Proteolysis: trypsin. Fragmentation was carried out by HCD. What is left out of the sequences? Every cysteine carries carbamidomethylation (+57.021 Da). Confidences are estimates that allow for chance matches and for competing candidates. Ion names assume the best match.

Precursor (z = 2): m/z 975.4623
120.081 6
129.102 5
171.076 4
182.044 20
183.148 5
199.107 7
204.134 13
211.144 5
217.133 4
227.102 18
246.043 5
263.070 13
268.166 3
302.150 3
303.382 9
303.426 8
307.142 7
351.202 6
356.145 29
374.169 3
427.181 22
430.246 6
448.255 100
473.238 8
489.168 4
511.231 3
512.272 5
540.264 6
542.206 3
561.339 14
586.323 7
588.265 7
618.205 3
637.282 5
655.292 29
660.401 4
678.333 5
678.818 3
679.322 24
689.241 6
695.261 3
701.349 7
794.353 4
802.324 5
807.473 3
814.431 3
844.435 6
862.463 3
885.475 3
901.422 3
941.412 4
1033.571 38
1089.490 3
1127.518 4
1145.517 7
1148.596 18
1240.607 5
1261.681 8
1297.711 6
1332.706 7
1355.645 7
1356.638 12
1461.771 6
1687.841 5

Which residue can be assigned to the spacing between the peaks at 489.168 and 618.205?
Measured gap 129.037 versus residue mass 129.043: a match to glutamate (E).

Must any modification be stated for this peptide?
Yes, this peptide has oxidation on M2.

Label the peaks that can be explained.
204.134 y2; 351.202 y3; 448.255 y4; 561.339 y5; 660.401 y6; 807.473 y7; 1033.571 y9; 1148.596 y10; 1261.681 y11; 1332.706 y12; 1461.771 y13; 1687.841 y15; 844.435 y15^2; 263.070 b2; 489.168 b4; 618.205 b5; 689.241 b6; 802.324 b7; 129.102 y1-H2O; 430.246 y4-H2O; 183.148 internal IP-CO; 199.107 internal PE-CO; 211.144 internal IP; 227.102 internal PE; 302.150 internal PFG; 356.145 internal PEE; 374.169 internal PEF; 427.181 internal PEEA; 473.238 internal PEFV; 540.264 internal PEEAL; 586.323 internal PEFVI; 655.292 internal PEEALD; 120.081 immonium F

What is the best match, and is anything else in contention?
DM[Oxidation]PEEALDPEFVIPFGK (99%)

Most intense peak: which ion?
The ion observed at m/z 448.255 is y4. It represents the last 4 residues (PFGK), charge 1+.

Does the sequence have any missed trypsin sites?
No missed cleavages.